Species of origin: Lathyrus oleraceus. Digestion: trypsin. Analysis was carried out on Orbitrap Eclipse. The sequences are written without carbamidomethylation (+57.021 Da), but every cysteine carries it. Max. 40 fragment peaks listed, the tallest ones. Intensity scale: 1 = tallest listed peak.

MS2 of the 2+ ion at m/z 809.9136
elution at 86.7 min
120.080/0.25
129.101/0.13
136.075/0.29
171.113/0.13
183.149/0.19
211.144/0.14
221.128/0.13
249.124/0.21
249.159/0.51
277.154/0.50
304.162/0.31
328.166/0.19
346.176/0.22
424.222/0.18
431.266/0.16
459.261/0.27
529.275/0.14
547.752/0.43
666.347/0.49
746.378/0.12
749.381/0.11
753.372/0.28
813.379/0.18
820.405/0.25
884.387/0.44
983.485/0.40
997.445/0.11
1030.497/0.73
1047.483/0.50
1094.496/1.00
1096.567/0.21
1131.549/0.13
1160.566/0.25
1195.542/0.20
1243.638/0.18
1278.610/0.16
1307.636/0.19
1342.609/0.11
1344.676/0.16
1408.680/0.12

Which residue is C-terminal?
K, that is, lysine.

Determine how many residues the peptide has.
The peptide is 14 residues long.

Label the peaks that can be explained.
y9 (1047.483), y6 (666.347), y9-CH4SO (983.485), imm Y (136.075), y13++ (753.372), b4 (459.261), y10 (1160.566), imm F (120.080), int PTF (346.176), y10-CH4SO (1096.567), int PTF-H2O (328.166), y11 (1307.636), a2 (183.149), y7 (813.379), int FLY (424.222), y11-CH4SO (1243.638), y12-CH4SO (1344.676), a4 (431.266), b2 (211.144), y1-H2O (129.101), y12 (1408.680), y7-CH4SO (749.381)

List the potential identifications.
IPTFLYAM[+15.9949]PFSSTK
Chance of being right: 99%

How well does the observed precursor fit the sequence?
With a calculated m/z of 809.9129, the error comes to +0.9 ppm.